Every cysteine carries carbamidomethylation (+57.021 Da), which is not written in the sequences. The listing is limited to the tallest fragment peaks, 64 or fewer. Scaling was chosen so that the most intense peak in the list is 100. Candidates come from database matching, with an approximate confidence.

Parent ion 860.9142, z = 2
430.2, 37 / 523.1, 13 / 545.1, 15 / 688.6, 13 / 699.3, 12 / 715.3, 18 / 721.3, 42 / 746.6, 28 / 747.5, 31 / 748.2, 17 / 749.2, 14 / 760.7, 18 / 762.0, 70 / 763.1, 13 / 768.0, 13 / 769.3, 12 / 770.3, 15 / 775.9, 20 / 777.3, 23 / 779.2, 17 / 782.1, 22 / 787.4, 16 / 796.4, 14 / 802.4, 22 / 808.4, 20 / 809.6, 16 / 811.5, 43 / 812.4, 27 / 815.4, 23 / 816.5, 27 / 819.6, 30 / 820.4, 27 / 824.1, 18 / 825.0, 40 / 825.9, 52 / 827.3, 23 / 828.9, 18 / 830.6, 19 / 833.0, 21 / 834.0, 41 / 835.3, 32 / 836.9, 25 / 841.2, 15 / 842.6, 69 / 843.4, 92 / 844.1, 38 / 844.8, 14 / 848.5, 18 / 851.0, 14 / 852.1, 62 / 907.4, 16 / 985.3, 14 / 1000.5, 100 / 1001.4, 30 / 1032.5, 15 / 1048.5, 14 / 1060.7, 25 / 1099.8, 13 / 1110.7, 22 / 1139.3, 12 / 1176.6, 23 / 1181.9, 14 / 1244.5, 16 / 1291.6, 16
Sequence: VVFMDEPSTGLDPASR (confidence 99%)
Elemental formula: C74H117N19O26S; Matched intensity: 30%; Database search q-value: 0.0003; Observed mass: 1719.814 Da; Order not shown by the fragments: F3-M4, D5-E6, P7-S8, G10-L11, P13-R16
Fragment matches:
430.2, 37 (y4) / 523.1, 13 (unknown) / 545.1, 15 (y5) / 688.6, 13 (unknown) / 699.3, 12 (unknown) / 715.3, 18 (y7) / 721.3, 42 (b6) / 746.6, 28 (unknown) / 747.5, 31 (unknown) / 748.2, 17 (unknown) / 749.2, 14 (unknown) / 760.7, 18 (unknown) / 762.0, 70 (y14 2+) / 763.1, 13 (unknown) / 768.0, 13 (unknown) / 769.3, 12 (unknown) / 770.3, 15 (unknown) / 775.9, 20 (unknown) / 777.3, 23 (unknown) / 779.2, 17 (unknown) / 782.1, 22 (unknown) / 787.4, 16 (unknown) / 796.4, 14 (unknown) / 802.4, 22 (unknown) / 808.4, 20 (unknown) / 809.6, 16 (unknown) / 811.5, 43 (y15 2+) / 812.4, 27 (unknown) / 815.4, 23 (unknown) / 816.5, 27 (y8) / 819.6, 30 (unknown) / 820.4, 27 (unknown) / 824.1, 18 (unknown) / 825.0, 40 (unknown) / 825.9, 52 (unknown) / 827.3, 23 (unknown) / 828.9, 18 (unknown) / 830.6, 19 (unknown) / 833.0, 21 (unknown) / 834.0, 41 (unknown) / 835.3, 32 (unknown) / 836.9, 25 (unknown) / 841.2, 15 (unknown) / 842.6, 69 (unknown) / 843.4, 92 (unknown) / 844.1, 38 (unknown) / 844.8, 14 (unknown) / 848.5, 18 (unknown) / 851.0, 14 (unknown) / 852.1, 62 (precursor-H2O 2+) / 907.4, 16 (unknown) / 985.3, 14 (unknown) / 1000.5, 100 (y10) / 1001.4, 30 (y10 isotope) / 1032.5, 15 (unknown) / 1048.5, 14 (unknown) / 1060.7, 25 (unknown) / 1099.8, 13 (unknown) / 1110.7, 22 (unknown) / 1139.3, 12 (unknown) / 1176.6, 23 (b11) / 1181.9, 14 (unknown) / 1244.5, 16 (y12) / 1291.6, 16 (b12)

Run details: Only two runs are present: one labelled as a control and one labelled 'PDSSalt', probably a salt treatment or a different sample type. Protease: trypsin. Precursors were fragmented using CID. Fragment tolerance: 0.5 m/z.